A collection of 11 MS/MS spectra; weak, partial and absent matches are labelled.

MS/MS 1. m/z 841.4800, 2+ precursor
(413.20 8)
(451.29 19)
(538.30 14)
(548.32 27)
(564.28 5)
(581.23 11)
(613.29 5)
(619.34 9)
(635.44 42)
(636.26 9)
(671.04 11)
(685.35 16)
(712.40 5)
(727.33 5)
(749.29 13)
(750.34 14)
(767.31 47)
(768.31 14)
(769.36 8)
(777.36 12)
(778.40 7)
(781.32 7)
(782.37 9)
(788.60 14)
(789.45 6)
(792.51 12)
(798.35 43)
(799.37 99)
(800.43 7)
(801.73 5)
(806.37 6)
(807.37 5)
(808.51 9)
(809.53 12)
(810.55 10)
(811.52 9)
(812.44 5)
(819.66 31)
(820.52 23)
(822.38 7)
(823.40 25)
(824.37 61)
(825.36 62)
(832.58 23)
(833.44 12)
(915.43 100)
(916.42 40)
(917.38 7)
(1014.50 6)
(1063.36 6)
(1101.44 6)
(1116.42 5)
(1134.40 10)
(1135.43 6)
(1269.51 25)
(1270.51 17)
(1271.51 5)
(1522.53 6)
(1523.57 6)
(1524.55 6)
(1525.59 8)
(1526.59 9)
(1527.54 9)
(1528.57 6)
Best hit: AQAAAPASVPAQAPK(tmtpro)
Estimated probability: 99%
Calculated mass: 1680.9484 Da | Protein: Large ribosomal subunit protein eL29 (RPL29, P47914)
Identified fragments: 413.20 -> b5, 451.29 -> y1, 548.32 -> y2, 564.28 -> b7-17, 581.23 -> b7, 619.34 -> y3, 635.44 -> y10^2, 671.04 -> y11^2, 749.29 -> b9-18, 750.34 -> b9-17, 767.31 -> b9, 768.31 -> b9+i, 832.58 -> precursor-18^2, 915.43 -> y6, 916.42 -> y6+i, 1014.50 -> y7, 1063.36 -> b12, 1101.44 -> y8, 1116.42 -> b13-18, 1134.40 -> b13, 1135.43 -> b13+i

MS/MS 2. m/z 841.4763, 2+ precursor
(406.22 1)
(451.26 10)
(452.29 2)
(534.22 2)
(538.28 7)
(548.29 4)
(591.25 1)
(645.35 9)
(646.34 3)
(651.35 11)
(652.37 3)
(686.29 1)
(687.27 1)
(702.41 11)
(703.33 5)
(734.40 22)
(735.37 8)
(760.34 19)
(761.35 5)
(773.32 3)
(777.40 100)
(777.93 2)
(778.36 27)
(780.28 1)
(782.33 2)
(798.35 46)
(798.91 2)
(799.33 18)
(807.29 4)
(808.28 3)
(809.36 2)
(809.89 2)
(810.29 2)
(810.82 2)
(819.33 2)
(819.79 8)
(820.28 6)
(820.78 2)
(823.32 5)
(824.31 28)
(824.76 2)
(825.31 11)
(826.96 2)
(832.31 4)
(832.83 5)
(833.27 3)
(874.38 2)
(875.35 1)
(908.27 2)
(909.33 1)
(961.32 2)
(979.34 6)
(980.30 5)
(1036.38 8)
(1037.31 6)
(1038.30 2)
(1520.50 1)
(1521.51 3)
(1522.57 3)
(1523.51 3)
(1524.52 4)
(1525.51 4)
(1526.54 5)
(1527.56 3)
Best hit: (tmtpro)-TQGSETAGPPK(tmtpro) selected as M+1
Estimated probability: 90%
Calculated mass: 1679.9339 Da | Protein: Surfeit locus protein 6 (SURF6, O75683)
Identified fragments: 406.22 -> b1, 451.26 -> y1, 452.29 -> y1+i, 534.22 -> b2, 548.29 -> y2, 591.25 -> b3, 645.35 -> y3, 646.34 -> y3+i, 702.41 -> y4, 703.33 -> y4+i, 773.32 -> y5, 807.29 -> b5, 808.28 -> b5+i, 874.38 -> y6, 875.35 -> y6+i, 908.27 -> b6, 909.33 -> b6+i, 979.34 -> b7, 980.30 -> b7+i, 1036.38 -> b8, 1037.31 -> b8+i

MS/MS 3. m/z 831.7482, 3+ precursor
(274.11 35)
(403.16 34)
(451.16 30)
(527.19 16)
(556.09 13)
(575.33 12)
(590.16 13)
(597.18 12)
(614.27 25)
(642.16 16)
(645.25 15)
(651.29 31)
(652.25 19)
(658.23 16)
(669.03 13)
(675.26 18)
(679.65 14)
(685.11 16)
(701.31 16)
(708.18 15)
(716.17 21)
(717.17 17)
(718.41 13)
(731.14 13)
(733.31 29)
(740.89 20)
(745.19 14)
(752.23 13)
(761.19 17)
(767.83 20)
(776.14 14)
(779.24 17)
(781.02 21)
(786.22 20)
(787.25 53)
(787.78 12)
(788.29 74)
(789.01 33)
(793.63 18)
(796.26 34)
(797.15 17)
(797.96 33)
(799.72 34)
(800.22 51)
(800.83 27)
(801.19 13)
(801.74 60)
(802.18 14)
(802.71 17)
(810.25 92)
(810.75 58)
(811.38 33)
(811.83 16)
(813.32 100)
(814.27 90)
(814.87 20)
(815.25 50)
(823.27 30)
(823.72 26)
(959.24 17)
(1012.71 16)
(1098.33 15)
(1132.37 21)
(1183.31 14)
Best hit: (tmtpro)-SGAGPGGSGGGGARGAEEEPPPPLQ
Estimated probability: 35%
Identified fragments: 788.29 -> b7, 810.25 -> y17^2, 959.24 -> y21^2

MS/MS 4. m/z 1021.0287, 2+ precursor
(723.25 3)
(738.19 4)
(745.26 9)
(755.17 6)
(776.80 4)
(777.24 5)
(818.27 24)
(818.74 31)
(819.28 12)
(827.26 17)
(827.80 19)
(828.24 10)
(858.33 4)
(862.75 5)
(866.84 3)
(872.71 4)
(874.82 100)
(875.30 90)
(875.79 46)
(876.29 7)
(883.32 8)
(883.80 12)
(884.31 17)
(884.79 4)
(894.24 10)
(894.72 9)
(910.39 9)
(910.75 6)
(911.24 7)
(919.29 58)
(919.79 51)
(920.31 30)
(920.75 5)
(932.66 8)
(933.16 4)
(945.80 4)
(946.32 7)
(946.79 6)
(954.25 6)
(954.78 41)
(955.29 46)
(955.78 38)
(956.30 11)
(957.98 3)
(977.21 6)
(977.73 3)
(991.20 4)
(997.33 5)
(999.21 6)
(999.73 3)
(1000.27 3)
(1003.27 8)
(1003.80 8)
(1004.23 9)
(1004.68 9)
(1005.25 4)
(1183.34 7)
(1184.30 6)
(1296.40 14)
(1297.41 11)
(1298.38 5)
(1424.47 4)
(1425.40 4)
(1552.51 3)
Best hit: (tmtpro)-VCNYVNWIQQTIAAN
Estimated probability: 70%
Identified fragments: 745.26 -> y7, 858.33 -> y8, 883.32 -> b5, 997.33 -> b6, 1296.40 -> b8, 1297.41 -> b8+i

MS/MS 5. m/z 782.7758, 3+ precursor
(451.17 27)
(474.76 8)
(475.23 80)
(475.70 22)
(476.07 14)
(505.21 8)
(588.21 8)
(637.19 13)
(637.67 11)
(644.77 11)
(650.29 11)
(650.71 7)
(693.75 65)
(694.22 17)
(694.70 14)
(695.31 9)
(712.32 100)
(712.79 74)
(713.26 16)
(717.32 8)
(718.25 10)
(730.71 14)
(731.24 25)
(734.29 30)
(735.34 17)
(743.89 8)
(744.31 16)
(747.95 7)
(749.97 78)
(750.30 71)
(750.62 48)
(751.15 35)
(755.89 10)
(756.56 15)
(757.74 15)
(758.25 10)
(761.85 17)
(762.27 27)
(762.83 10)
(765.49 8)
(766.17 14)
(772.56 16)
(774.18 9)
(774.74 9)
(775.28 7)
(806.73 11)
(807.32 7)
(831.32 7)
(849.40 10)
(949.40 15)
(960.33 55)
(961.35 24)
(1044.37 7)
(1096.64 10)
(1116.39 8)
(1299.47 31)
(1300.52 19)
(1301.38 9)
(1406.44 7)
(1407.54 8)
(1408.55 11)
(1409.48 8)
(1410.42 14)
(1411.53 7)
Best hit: no confident match

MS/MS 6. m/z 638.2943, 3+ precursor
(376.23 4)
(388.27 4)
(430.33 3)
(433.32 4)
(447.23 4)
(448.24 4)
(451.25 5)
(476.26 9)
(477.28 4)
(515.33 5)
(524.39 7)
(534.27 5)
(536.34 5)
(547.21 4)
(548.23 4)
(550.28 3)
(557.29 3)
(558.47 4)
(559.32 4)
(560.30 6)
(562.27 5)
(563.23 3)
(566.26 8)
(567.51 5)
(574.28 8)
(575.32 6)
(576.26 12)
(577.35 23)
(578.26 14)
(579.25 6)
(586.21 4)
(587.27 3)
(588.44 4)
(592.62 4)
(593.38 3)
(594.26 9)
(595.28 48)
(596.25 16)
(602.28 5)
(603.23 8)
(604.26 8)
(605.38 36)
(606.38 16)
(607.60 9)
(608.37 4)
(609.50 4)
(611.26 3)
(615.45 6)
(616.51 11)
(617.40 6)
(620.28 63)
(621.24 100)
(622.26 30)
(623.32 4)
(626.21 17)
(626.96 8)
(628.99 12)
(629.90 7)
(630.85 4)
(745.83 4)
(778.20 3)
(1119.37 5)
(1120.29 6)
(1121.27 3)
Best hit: (tmtpro)-GGQGSNGQGSGGNQC(cam)SR selected as M+1
Estimated probability: 75%
Identified fragments: 433.32 -> y8^2, 547.21 -> b3, 550.28 -> y4, 576.26 -> a4, 611.26 -> y12^2, 778.20 -> y7

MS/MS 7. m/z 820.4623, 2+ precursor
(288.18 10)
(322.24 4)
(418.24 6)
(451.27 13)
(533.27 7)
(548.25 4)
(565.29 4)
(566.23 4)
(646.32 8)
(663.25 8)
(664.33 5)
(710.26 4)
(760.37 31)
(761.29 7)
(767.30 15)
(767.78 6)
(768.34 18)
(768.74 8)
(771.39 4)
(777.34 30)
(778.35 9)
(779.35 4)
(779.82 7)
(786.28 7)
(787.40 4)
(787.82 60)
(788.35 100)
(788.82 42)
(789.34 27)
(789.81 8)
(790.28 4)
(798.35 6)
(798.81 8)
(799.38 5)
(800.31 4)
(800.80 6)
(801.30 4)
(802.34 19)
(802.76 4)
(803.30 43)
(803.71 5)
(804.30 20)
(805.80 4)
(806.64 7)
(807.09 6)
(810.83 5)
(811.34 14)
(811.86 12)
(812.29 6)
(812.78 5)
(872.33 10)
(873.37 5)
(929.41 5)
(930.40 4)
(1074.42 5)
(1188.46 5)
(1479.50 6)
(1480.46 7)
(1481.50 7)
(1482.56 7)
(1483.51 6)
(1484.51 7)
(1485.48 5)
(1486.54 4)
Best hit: (tmtpro)-M(ox)NSGPPGLGGK(tmtpro) selected as M+1
Estimated probability: 35%
Identified fragments: 451.27 -> y1, 565.29 -> y3, 566.23 -> b2, 710.26 -> b4, 811.86 -> precursor-17^2, 1074.42 -> b8, 1188.46 -> b10

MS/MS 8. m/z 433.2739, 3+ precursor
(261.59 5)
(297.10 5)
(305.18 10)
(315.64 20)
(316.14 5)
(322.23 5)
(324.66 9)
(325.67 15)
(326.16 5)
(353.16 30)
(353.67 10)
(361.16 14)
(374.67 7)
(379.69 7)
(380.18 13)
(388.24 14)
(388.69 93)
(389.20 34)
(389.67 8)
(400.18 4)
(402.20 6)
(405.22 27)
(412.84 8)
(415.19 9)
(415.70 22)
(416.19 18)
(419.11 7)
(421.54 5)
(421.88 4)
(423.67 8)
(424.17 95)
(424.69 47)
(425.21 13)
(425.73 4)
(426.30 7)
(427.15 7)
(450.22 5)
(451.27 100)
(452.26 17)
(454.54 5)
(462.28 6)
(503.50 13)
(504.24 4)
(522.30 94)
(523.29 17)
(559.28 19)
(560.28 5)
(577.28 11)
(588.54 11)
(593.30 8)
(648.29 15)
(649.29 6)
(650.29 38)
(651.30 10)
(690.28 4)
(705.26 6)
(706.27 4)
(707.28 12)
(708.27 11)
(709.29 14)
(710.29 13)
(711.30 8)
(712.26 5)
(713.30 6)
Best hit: (tmtpro)-SALQAAK(tmtpro) selected as M+1
Estimated probability: 30%
Next best: (tmtpro)-SAIQAAK(tmtpro) selected as M+1 (confidence 30%); (tmtpro)-SALQ(deam)AAK(tmtpro) (confidence 20%)
Identified fragments (first sequence): 353.16 -> b4^2, 361.16 -> y4^2, 388.69 -> b5^2, 424.17 -> b6^2, 451.27 -> y1, 452.26 -> y1+i, 522.30 -> y2, 523.29 -> y2+i, 593.30 -> y3

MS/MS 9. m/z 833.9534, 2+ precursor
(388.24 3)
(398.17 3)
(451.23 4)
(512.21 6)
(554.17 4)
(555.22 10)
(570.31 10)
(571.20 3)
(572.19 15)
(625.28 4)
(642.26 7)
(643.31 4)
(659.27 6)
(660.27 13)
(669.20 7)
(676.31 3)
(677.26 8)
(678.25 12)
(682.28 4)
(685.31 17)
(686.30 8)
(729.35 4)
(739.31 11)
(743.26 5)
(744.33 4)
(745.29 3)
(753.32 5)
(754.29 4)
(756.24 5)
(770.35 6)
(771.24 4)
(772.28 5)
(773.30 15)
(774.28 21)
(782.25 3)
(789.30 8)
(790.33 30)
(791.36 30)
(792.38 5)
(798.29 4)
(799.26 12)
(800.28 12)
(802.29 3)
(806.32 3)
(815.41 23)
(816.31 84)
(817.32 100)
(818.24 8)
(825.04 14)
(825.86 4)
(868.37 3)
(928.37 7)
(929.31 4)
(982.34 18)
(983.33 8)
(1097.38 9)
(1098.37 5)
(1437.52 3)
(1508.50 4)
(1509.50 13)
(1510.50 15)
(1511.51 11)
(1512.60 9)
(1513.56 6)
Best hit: K(tmtpro)HDNEGSGSK(tmtpro)
Estimated probability: 80%
Next best: (tmtpro)-KHDNEGSGSK(tmtpro) (confidence 5%)
Too few site-determining ions to place the modification firmly.
Protein: X-ray repair cross-complementing protein 6 (XRCC6, P12956)
Identified fragments (first sequence): 451.23 -> y1, 570.31 -> b2, 571.20 -> b2+i, 682.28 -> y4, 685.31 -> b3, 686.30 -> b3+i, 739.31 -> y5, 782.25 -> b4-17, 799.26 -> b4, 825.04 -> precursor-18^2, 868.37 -> y6, 928.37 -> b5, 929.31 -> b5+i, 982.34 -> y7, 983.33 -> y7+i, 1097.38 -> y8, 1098.37 -> y8+i

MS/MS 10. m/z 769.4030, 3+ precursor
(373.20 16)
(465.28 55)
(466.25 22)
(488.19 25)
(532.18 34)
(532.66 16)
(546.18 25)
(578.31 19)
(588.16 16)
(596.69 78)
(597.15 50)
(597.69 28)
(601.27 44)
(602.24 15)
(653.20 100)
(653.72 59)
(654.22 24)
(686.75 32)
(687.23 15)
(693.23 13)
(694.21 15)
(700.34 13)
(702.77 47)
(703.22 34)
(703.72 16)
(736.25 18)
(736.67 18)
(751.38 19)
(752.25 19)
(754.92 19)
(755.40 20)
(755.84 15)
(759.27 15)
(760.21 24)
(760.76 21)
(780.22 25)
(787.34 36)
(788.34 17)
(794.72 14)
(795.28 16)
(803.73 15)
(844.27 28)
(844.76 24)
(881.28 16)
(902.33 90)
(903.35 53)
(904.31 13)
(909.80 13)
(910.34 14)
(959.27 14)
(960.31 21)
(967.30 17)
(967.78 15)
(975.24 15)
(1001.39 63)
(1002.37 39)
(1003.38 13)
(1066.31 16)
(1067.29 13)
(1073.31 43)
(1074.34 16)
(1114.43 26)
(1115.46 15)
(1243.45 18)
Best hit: unassigned

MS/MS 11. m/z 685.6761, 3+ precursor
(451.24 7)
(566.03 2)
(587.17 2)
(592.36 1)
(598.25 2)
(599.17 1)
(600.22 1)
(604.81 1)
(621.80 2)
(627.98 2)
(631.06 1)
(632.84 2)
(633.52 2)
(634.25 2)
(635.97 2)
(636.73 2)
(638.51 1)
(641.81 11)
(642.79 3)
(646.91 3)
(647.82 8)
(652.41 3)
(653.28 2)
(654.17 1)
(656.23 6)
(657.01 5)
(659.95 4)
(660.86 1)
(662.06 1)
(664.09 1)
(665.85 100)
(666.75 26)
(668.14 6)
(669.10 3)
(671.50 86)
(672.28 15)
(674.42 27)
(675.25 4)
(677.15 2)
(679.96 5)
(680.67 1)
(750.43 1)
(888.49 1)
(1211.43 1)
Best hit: none found

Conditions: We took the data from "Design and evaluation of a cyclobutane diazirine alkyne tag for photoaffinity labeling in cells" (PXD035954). The analysed material came from Homo sapiens. This study develops PALBOX, a cyclobutane diazirine alkyne photoaffinity tag with reduced pH-dependent labeling, and tests it on small molecule probes in human cells. Mass spectrometry was used to identify labeled proteins and to map probe binding sites, for example on cereblon. Photoaffinity-labeled proteins digested with trypsin (or CULT cleavage), desalted; nanoLC C18 or μPAC column, Orbitrap Fusion Lumos data-dependent acquisition with HCD/CID fragmentation. The proteins were cleaved with trypsin. The measurements used Orbitrap Fusion Lumos as the mass spectrometer and CID for fragmentation. Fragment m/z values are accurate only to about 0.5.